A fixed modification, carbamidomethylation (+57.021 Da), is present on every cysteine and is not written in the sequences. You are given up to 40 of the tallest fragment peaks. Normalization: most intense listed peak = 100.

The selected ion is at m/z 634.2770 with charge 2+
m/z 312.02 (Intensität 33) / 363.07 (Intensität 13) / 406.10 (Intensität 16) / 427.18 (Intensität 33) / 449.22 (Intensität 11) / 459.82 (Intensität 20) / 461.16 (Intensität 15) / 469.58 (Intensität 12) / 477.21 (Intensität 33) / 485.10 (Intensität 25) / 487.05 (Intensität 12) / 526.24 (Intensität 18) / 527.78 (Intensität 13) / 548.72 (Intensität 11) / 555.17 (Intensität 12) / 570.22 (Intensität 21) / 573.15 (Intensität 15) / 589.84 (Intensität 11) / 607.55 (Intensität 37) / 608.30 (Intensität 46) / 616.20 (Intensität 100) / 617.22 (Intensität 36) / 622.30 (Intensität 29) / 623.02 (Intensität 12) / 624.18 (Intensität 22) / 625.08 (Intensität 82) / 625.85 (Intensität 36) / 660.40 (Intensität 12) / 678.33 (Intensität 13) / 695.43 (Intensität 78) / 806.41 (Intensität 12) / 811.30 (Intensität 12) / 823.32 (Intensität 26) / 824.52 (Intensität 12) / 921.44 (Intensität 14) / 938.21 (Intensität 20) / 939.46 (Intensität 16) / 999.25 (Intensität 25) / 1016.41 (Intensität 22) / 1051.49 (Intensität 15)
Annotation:
- 363.07: y3 +ESK
- 477.21: y4 +N
- 608.30: y5 +M
- 695.43: y6 +S
- 823.32: y7 +Q
- 469.58: y8++ +D
- 1051.49: y9 +L
- 526.24: y9++
- 573.15: b5
- 660.40: b6 +S
- 427.18: b4-H2O
- 555.17: b5-H2O
- 1016.41: b9-H2O
- 625.08: precursor-H2O++
Hits:
* ESLDQSMNESK | 99%
Modified residues: none; Calculated monoisotopic mass: 1266.5398 Da; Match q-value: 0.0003; Source protein: Protein disulfide-isomerase (KP509_01G011100, A0A8T2VI33); Organism: Ceratopteris richardii; Residues whose order the peaks leave open: E1-S2, E9-K11

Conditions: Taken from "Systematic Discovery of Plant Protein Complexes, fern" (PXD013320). The sample derives from Ceratopteris richardii. Sample conditions: run type: fraction series; material: frond extract; extract: native extract, size exclusion chromatography. Peptides were generated by digestion with trypsin. The instrument in this experiment was Orbitrap Fusion. Fragment tolerance: 0.5 m/z.